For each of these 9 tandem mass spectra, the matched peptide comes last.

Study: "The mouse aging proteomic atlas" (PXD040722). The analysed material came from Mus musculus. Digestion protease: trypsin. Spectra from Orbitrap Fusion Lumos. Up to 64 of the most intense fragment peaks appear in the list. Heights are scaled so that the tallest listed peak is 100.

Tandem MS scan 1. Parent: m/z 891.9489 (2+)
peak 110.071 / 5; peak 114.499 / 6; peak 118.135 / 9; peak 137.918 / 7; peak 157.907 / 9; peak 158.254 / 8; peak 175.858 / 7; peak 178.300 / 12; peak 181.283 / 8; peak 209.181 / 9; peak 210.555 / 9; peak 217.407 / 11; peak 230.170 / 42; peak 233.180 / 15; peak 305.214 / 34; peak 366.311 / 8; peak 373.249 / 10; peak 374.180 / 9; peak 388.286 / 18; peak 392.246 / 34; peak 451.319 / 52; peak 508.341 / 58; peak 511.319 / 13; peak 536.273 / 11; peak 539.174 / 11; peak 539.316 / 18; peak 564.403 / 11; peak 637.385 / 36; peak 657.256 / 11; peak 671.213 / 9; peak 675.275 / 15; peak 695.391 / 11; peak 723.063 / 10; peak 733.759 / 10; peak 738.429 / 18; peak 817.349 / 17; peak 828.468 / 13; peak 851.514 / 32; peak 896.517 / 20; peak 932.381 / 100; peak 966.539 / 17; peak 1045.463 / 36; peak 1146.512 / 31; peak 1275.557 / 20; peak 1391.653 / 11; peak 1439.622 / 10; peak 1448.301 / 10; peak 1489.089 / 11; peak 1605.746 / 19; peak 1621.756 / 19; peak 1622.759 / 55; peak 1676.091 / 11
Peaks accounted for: 451.32 (y_1 +K[+304.2071]) | 508.34 (y_2 +G) | 637.39 (y_3 +E) | 738.43 (y_4 +T) | 851.51 (y_5 +L) | 966.54 (y_6 +D) | 1391.65 (y_9 +FC[+45.9877]E) | 392.25 (b_1 +[+304.2071]-S) | 539.32 (b_2 +F) | 817.35 (b_4 +C[+45.9877]E) | 932.38 (b_5 +D) | 1045.46 (b_6 +L) | 1146.51 (b_7 +T) | 1275.56 (b_8 +E) | 511.32 (a_2) | 305.21 (whole tag)
Peptide call: [+304.2071]-SFC[+45.9877]EDLTEGK[+304.2071]
Chance of being right: 90%
Not ruled out: none

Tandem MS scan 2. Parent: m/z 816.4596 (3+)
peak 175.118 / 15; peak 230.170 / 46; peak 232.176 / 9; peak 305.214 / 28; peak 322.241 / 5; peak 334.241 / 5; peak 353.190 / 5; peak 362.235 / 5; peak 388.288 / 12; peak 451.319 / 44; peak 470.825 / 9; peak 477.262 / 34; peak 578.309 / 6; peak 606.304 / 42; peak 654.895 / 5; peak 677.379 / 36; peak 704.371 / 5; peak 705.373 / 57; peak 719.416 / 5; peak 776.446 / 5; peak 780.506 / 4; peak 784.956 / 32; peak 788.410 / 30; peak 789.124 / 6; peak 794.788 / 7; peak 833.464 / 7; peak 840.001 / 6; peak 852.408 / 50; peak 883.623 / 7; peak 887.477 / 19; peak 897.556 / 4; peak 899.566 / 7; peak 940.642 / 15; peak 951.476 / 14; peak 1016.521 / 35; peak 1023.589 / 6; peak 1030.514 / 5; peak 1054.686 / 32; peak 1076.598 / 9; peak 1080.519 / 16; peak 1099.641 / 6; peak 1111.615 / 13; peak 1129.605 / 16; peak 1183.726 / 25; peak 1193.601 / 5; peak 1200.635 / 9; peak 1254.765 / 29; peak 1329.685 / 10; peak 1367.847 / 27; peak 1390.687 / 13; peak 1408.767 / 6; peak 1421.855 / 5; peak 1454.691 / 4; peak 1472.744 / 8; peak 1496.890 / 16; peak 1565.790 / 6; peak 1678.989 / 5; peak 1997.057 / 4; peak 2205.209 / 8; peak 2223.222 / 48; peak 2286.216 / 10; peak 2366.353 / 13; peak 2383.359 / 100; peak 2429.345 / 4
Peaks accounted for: 451.32 (y_1 +K[TMTpro]) | 883.62 (y_2 +K[TMTpro]) | 940.64 (y_3 +G) | 470.83 (y_3++) | 1054.69 (y_4 +N) | 1183.73 (y_5 +E) | 1254.77 (y_6 +A) | 1367.85 (y_7 +L) | 1496.89 (y_8 +E) | 362.24 (b_1 +[TMTpro]-G) | 477.26 (b_2 +D) | 606.30 (b_3 +E) | 705.37 (b_4 +V) | 852.41 (b_5 +M[Oxidation]) | 951.48 (b_6 +V) | 1080.52 (b_7 +E) | 1193.60 (b_8 +L) | 1997.06 (b_13) | 1678.99 (y_10-CH4SO) | 788.41 (b_5-CH4SO) | 887.48 (b_6-CH4SO) | 1016.52 (b_7-CH4SO) | 1129.61 (b_8-CH4SO) | 1200.64 (b_9-CH4SO) | 1329.69 (b_10-CH4SO) | 334.24 (a_1) | 578.31 (a_3) | 677.38 (a_4) | 305.21 (whole tag)
Peptide call: [TMTpro]-GDEVM[Oxidation]VELAENGK[TMTpro]K[TMTpro]
Chance of being right: 99%
Not ruled out: none

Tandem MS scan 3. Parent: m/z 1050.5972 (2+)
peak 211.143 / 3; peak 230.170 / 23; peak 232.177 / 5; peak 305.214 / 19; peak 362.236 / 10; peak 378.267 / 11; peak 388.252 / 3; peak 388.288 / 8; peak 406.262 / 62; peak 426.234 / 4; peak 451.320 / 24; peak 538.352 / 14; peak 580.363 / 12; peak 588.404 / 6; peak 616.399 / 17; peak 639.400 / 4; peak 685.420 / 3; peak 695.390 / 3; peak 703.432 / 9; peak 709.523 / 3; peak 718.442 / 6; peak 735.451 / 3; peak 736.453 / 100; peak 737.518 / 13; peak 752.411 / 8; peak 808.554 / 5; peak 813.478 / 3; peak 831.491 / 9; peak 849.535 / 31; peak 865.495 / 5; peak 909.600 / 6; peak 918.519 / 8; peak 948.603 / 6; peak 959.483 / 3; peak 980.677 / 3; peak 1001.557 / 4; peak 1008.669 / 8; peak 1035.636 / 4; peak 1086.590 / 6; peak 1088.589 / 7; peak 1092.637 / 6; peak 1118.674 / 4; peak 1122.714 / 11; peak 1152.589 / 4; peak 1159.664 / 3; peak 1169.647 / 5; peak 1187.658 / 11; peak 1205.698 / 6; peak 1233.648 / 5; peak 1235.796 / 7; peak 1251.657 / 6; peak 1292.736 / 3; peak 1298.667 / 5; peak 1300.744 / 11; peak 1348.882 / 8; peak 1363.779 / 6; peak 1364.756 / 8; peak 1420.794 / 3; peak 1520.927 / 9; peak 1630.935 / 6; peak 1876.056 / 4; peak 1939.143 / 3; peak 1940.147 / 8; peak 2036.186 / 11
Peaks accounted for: 451.32 (y_1 +K[TMTpro]) | 538.35 (y_2 +S) | 639.40 (y_3 +T) | 736.45 (y_4 +P) | 849.54 (y_5 +L) | 948.60 (y_6 +V) | 1035.64 (y_7 +S) | 406.26 (b_1 +[TMTpro]-T) | 616.40 (b_3 +PL) | 703.43 (b_4 +S) | 831.49 (b_5 +Q) | 918.52 (b_6 +S) | 1152.59 (b_8 +M[Oxidation]S) | 1251.66 (b_9 +V) | 718.44 (y_4-H2O) | 1118.67 (y_8-CH4SO) | 1205.70 (y_9-CH4SO) | 1420.79 (y_11-CH4SO) | 1630.94 (y_13-CH4SO) | 685.42 (b_4-H2O) | 813.48 (b_5-H2O) | 1001.56 (b_7-CH4SO) | 1088.59 (b_8-CH4SO) | 1187.66 (b_9-CH4SO) | 1233.65 (b_9-H2O) | 1300.74 (b_10-CH4SO) | 378.27 (a_1) | 588.40 (a_3) | 211.14 (PL internal) | 426.23 (PLSQ internal) | 305.21 (whole tag)
Peptide call: [TMTpro]-TPLSQSM[Oxidation]SVLPTSK[TMTpro]
Chance of being right: 99%
Not ruled out: none

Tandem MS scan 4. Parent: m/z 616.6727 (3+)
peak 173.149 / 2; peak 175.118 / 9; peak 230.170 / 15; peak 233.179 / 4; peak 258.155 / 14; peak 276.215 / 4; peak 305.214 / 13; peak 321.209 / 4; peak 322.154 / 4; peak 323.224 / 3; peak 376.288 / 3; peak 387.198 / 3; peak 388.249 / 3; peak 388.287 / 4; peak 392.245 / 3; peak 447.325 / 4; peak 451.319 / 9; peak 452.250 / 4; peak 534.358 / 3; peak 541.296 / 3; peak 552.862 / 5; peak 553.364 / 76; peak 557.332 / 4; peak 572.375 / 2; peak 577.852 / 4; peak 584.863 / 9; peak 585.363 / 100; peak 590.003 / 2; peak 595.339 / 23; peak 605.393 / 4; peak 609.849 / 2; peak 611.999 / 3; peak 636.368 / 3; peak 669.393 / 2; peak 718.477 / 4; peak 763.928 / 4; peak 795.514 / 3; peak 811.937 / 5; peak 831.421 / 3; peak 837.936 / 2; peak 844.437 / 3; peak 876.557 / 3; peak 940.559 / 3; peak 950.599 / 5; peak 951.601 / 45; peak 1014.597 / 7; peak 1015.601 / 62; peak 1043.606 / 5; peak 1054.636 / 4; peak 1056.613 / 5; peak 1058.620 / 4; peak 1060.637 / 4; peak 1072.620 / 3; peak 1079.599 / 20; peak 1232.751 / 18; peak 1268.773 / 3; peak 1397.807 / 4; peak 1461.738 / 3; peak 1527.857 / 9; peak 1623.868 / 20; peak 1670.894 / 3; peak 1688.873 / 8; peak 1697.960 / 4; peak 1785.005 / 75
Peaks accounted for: 175.12 (y_1 +R) | 322.15 (y_2 +M[Oxidation]) | 392.25 (b_1 +[TMTpro]-S) | 1054.64 (b_4 +K[TMTpro]ET) | 1268.77 (b_6 +LT) | 1397.81 (b_7 +E) | 763.93 (b_8++ +E) | 258.16 (y_2-CH4SO) | 387.20 (y_3-CH4SO) | 831.42 (y_7-CH4SO) | 595.34 (p-CH4SO+++) | 305.21 (whole tag)
Peptide call: [TMTpro]-SK[TMTpro]ETLTEEM[Oxidation]R
Chance of being right: 90%
Not ruled out: none

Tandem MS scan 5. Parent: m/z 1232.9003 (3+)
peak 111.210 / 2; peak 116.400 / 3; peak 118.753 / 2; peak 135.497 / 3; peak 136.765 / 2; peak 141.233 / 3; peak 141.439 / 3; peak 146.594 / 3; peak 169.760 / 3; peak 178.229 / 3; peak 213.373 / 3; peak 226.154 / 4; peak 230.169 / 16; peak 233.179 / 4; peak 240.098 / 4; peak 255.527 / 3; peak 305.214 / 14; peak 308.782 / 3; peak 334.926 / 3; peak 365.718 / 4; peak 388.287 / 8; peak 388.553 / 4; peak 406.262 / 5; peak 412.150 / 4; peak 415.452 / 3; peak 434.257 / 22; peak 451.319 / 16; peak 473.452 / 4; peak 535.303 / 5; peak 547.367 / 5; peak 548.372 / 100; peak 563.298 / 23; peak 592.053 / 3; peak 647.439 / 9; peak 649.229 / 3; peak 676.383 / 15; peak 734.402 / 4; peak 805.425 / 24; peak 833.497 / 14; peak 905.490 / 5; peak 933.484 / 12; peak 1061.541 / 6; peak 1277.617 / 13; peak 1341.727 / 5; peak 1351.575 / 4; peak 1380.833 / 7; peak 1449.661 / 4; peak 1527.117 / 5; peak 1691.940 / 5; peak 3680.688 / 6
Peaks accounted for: 451.32 (y_1 +K[+304.2071]) | 548.37 (y_2 +P) | 647.44 (y_3 +V) | 833.50 (y_5 +GE) | 1380.83 (y_7 +K[+304.2071]D) | 434.26 (b_1 +[+304.2071]-E) | 563.30 (b_2 +E) | 676.38 (b_3 +L) | 805.43 (b_4 +E) | 933.48 (b_5 +Q) | 1061.54 (b_6 +Q) | 1277.62 (b_8 +TD) | 1449.66 (b_10 +GD) | 406.26 (a_1) | 535.30 (a_2) | 905.49 (a_5) | 734.40 (K[+304.2071]DGE internal) | 305.21 (whole tag)
Peptide call: [+304.2071]-EELEQQTDGDC[+45.9877]DEEDDDK[+304.2071]DGEVPK[+304.2071]
Chance of being right: 90%
Not ruled out: none

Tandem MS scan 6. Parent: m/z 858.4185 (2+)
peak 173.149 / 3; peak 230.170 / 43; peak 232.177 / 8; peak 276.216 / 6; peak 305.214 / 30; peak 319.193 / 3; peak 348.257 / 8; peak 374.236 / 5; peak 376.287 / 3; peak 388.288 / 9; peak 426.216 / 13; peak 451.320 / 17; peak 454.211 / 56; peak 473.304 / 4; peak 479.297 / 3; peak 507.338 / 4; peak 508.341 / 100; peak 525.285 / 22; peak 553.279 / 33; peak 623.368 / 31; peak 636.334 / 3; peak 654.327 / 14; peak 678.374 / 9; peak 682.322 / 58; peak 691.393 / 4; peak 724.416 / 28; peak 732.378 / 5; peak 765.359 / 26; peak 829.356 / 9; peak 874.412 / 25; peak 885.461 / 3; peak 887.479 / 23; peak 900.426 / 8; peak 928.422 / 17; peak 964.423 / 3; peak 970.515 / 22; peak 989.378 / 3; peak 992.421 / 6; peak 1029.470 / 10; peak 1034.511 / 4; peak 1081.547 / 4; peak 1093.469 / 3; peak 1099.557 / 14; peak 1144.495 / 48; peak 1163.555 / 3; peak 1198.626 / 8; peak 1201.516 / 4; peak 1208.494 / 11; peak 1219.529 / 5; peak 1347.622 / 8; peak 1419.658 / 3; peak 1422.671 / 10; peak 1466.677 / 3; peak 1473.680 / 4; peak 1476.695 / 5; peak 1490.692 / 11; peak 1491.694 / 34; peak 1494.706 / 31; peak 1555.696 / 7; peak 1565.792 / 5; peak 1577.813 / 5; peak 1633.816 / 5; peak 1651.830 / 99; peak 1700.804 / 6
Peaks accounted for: 451.32 (y_1 +K[+304.2071]) | 508.34 (y_2 +G) | 623.37 (y_3 +D) | 724.42 (y_4 +T) | 887.48 (y_5 +Y) | 1034.51 (y_6 +M[+15.9949]) | 1163.56 (y_7 +E) | 454.21 (b_1 +[+304.2071]-C[+45.9877]) | 553.28 (b_2 +V) | 682.32 (b_3 +E) | 829.36 (b_4 +M[+15.9949]) | 992.42 (b_5 +Y) | 1093.47 (b_6 +T) | 1208.49 (b_7 +D) | 970.52 (y_6-CH4SO) | 1099.56 (y_7-CH4SO) | 1198.63 (y_8-CH4SO) | 765.36 (b_4-CH4SO) | 928.42 (b_5-CH4SO) | 1029.47 (b_6-CH4SO) | 1144.50 (b_7-CH4SO) | 1201.52 (b_8-CH4SO) | 426.22 (a_1) | 525.29 (a_2) | 654.33 (a_3) | 964.42 (a_5) | 305.21 (whole tag)
Peptide call: [+304.2071]-C[+45.9877]VEM[+15.9949]YTDGK[+304.2071]
Chance of being right: 90%
Not ruled out: none

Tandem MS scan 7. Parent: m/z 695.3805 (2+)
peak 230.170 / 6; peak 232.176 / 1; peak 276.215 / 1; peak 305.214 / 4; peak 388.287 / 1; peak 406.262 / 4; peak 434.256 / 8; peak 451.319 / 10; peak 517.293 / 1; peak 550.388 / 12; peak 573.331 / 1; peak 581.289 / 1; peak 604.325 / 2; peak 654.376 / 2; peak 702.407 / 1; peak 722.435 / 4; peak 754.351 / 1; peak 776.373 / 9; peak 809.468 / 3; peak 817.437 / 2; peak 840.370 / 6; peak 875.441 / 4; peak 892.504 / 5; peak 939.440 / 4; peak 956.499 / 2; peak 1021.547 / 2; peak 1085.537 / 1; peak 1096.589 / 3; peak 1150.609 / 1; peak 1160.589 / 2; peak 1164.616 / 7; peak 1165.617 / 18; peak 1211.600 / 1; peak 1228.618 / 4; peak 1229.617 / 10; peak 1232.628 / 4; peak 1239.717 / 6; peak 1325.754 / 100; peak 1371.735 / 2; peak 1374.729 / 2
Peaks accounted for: 451.32 (y_1 +K[TMTpro]) | 550.39 (y_2 +V) | 722.44 (y_4 +GD) | 809.47 (y_5 +S) | 956.50 (y_6 +M[Oxidation]) | 434.26 (b_1 +[TMTpro]-E) | 581.29 (b_2 +M[Oxidation]) | 840.37 (b_5 +SGD) | 939.44 (b_6 +V) | 892.50 (y_6-CH4SO) | 517.29 (b_2-CH4SO) | 604.33 (b_3-CH4SO) | 776.37 (b_5-CH4SO) | 875.44 (b_6-CH4SO) | 406.26 (a_1) | 305.21 (whole tag)
Peptide call: [TMTpro]-EM[Oxidation]SGDVK[TMTpro]
Chance of being right: 99%
Not ruled out: none

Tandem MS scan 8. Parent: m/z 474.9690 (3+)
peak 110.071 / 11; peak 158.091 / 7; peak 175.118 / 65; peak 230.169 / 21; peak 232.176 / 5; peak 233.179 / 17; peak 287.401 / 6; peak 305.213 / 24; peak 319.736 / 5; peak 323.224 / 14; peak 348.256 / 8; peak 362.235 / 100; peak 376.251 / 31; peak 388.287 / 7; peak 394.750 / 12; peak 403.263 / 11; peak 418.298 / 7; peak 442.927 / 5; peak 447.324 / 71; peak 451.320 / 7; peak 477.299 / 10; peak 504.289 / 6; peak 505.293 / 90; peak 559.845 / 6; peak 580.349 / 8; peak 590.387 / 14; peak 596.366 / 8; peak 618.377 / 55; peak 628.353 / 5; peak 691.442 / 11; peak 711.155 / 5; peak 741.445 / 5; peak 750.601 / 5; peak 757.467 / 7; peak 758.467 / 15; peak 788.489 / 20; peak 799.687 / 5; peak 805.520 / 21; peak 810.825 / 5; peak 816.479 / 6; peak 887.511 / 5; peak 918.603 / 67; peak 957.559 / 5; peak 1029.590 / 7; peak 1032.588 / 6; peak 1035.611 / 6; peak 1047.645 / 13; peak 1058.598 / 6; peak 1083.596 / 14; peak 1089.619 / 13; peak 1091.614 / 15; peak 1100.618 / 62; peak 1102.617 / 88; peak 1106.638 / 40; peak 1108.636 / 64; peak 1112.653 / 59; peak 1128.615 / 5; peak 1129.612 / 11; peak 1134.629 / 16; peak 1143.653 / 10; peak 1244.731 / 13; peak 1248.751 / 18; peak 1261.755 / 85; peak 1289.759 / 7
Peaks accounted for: 175.12 (y_1 +R) | 805.52 (y_4 +PTK[TMTpro]) | 403.26 (y_4++) | 918.60 (y_5 +L) | 1047.65 (y_6 +E) | 376.25 (b_1 +[TMTpro]-A) | 505.29 (b_2 +E) | 618.38 (b_3 +L) | 816.48 (b_5 +PT) | 158.09 (y_1-NH3) | 691.44 (y_3-NH3) | 788.49 (y_4-NH3) | 394.75 (y_4-NH3++) | 348.26 (a_1) | 477.30 (a_2) | 590.39 (a_3) | 305.21 (whole tag)
Peptide call: [TMTpro]-AELPTK[TMTpro]R
Chance of being right: 95%
Not ruled out: none

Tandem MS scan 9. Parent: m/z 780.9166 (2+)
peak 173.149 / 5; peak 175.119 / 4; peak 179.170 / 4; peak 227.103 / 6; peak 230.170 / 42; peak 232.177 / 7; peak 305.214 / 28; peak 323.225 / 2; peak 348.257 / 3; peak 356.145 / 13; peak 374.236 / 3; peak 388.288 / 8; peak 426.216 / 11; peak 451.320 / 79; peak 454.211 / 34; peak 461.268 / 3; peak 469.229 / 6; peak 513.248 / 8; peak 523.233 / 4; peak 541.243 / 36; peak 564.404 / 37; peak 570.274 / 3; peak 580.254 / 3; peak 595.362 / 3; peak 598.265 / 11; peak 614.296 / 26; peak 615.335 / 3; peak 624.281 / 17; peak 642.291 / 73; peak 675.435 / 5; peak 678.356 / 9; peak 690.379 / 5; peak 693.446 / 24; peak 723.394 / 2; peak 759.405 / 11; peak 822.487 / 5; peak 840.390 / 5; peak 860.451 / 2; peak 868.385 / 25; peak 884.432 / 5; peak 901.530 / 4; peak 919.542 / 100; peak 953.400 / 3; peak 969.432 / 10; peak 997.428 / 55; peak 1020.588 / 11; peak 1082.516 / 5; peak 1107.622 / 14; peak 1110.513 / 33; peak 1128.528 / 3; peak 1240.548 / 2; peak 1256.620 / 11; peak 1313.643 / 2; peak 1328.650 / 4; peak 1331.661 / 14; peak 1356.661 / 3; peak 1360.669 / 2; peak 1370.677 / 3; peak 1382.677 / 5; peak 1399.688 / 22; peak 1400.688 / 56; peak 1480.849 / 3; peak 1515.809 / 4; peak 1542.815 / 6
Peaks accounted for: 451.32 (y_1 +K[+304.2071]) | 564.40 (y_2 +I) | 693.45 (y_3 +E) | 822.49 (y_4 +E) | 919.54 (y_5 +P) | 1020.59 (y_6 +T) | 1107.62 (y_7 +S) | 454.21 (b_1 +[+304.2071]-C[+45.9877]) | 541.24 (b_2 +S) | 642.29 (b_3 +T) | 868.39 (b_5 +PE) | 997.43 (b_6 +E) | 1110.51 (b_7 +I) | 675.44 (y_3-H2O) | 901.53 (y_5-H2O) | 523.23 (b_2-H2O) | 624.28 (b_3-H2O) | 426.22 (a_1) | 513.25 (a_2) | 614.30 (a_3) | 840.39 (a_5) | 969.43 (a_6) | 1082.52 (a_7) | 227.10 (PE internal) | 356.15 (PEE internal) | 469.23 (PEEI internal) | 305.21 (whole tag)
Peptide call: [+304.2071]-C[+45.9877]STPEEIK[+304.2071]
Chance of being right: 90%
Not ruled out: none